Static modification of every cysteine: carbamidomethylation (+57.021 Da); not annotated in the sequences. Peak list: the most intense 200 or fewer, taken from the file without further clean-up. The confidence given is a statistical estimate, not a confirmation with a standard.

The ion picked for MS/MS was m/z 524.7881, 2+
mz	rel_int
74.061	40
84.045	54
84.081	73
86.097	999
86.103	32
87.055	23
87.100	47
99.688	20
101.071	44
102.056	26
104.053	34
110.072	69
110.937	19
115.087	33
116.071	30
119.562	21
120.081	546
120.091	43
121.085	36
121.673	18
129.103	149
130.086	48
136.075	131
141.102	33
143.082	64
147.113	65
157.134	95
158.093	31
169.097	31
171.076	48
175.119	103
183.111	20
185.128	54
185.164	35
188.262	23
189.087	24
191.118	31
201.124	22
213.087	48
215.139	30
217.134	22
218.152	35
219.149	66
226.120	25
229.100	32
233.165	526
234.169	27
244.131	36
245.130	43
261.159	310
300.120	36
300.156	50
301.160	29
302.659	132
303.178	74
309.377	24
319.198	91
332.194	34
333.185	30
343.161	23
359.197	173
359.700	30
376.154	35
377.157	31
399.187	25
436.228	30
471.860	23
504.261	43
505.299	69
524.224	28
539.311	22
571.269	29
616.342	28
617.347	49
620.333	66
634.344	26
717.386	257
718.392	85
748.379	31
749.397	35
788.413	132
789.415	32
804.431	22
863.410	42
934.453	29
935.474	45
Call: IFAPDSVTAK - 0.99
Modifications: none | Theoretical neutral mass: 1047.5601 Da | Error: +1.5 ppm | Bond coverage: 8 of 9 | Protein: 60S ribosomal protein L18a (A0A068Y5B4) | Measured neutral mass: 1047.562 Da
Ions assigned:
147.113 → y_1 +K
218.152 → y_2 +A
319.198 → y_3 +T
505.299 → y_5 +SV
620.333 → y_6 +D
717.386 → y_7 +P
359.197 → y_7++
788.413 → y_8 +A
935.474 → y_9 +F
261.159 → b_2 +IF
332.194 → b_3 +A
129.103 → y_1-H2O
130.086 → y_1-NH3
201.124 → y_2-NH3
233.165 → a_2
141.102 → int. AP-CO
169.097 → int. AP
213.087 → int. PD
300.120 → int. PDS
399.187 → int. PDSV
571.269 → int. PDSVTA
74.061 → imm(T)
84.081 → imm(K-NH3)
86.097 → imm(L/I)
120.081 → imm(F)
87.100 → imm(L/I) isotope
121.085 → imm(F) isotope
234.169 → a_2 isotope
359.700 → y_7++ isotope
718.392 → y_7 isotope
789.415 → y_8 isotope

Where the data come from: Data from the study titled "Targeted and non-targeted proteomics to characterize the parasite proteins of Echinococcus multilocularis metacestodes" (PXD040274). Sample organism: Echinococcus multilocularis. Recorded for this sample: material: metacestode vesicle tissue; method: nanoLC C18, Q Exactive, data-dependent label-free. Proteolysis: trypsin. The data were collected using HCD fragmentation.